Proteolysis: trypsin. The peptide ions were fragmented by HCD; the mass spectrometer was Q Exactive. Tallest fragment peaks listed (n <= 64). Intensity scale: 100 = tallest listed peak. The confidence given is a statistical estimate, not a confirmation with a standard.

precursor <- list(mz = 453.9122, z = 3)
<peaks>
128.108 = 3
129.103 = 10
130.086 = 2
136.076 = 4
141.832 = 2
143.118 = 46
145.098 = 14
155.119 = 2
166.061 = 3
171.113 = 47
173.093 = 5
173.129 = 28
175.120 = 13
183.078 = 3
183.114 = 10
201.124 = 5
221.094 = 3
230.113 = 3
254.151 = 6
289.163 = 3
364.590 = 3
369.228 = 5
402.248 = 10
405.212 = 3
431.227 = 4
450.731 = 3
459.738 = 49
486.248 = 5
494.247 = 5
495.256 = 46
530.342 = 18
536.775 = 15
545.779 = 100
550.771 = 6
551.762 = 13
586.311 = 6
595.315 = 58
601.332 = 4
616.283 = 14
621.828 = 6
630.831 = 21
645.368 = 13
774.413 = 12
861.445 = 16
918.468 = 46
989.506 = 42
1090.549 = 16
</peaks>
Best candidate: VAVTAGSEDKLNR
Confidence in the match: confident
Elemental formula: C56H98N18O21
Calculated mass: 1358.7154 Da
Precursor mass error: -0.5 ppm
Share of listed intensity explained: 87%
Fragment ions:
a2	143.118
TA-CO internal	145.098
b2	171.113
TA internal	173.093
VT-CO internal	173.129
y1	175.120
VT-H2O internal	183.114
VT internal	201.124
TAG internal	230.113
y2	289.163
y3	402.248
y7++	431.227
y8-H2O++	450.731
y8++	459.738
y9-H2O++	486.248
y9++	495.256
y4	530.342
y10-H2O++	536.775
y10++	545.779
y11++	595.315
y12-H2O++	621.828
y12++	630.831
y5	645.368
y6	774.413
y7	861.445
y8	918.468
y9	989.506
y10	1090.549